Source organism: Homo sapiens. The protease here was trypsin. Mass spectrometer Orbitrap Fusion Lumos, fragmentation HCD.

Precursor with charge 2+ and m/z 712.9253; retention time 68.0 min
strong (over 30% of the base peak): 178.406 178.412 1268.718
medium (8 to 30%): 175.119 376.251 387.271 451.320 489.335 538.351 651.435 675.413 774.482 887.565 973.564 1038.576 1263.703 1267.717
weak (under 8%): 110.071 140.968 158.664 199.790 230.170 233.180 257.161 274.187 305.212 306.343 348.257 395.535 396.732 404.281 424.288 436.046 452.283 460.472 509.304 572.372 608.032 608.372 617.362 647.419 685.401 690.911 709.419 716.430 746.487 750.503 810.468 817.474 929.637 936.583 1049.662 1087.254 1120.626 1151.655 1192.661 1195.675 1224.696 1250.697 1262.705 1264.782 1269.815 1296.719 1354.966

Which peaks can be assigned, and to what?
175.119  y1 +R
274.187  y2 +V
387.271  y3 +I
716.430  y6 +TLD
817.474  y7 +T
973.564  y9 +GV
452.283  b1 +[+304.2071]-F
509.304  b2 +G
608.372  b3 +V
709.419  b4 +T
810.468  b5 +T
1038.576  b7 +LD
1151.655  b8 +I
257.161  y2-17
424.288  a1
305.212  tag ion

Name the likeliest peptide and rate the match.
- [+304.2071]-FGVTTLDIVR: 0.99

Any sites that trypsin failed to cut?
No.